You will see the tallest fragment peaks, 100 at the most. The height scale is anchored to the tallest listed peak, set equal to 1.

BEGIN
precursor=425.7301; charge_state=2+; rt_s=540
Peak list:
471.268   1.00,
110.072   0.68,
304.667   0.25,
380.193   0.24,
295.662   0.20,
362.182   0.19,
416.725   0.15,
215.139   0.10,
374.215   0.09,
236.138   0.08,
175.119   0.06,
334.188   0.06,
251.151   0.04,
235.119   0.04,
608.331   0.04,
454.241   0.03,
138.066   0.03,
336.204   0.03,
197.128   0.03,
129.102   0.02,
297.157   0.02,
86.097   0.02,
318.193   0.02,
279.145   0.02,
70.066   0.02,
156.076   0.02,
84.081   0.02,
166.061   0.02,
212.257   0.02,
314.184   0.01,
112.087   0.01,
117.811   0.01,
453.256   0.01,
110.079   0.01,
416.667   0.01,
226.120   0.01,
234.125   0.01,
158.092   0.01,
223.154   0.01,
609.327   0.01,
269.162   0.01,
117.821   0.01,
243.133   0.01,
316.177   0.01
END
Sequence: ELHPGAAR, probability 0.99
Modifications: none | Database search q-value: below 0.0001 | From protein: Titin (Ttn, A2ASS6)
Explained peaks:
* 70.066 = imm P
* 86.097 = imm L/I
* 110.072 = imm H
* 112.087 = imm R-NH3
* 158.092 = y(1)-NH3
* 175.119 = y(1)
* 215.139 = a(2)
* 223.154 = int. LH-CO
* 226.120 = int. PGA
* 235.119 = int. HP
* 236.138 = y(5) 2+
* 243.133 = b(2)
* 251.151 = int. LH
* 297.157 = int. PGAA
* 304.667 = y(6) 2+
* 362.182 = b(3)-H2O
* 374.215 = y(4)
* 380.193 = b(3)
* 416.725 = p-H2O 2+
* 454.241 = y(5)-NH3
* 471.268 = y(5)
* 608.331 = y(6)

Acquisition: Biological source: Mus musculus. Proteins were proteolysed with trypsin. The measurements used Q Exactive HF as the mass spectrometer and HCD for fragmentation.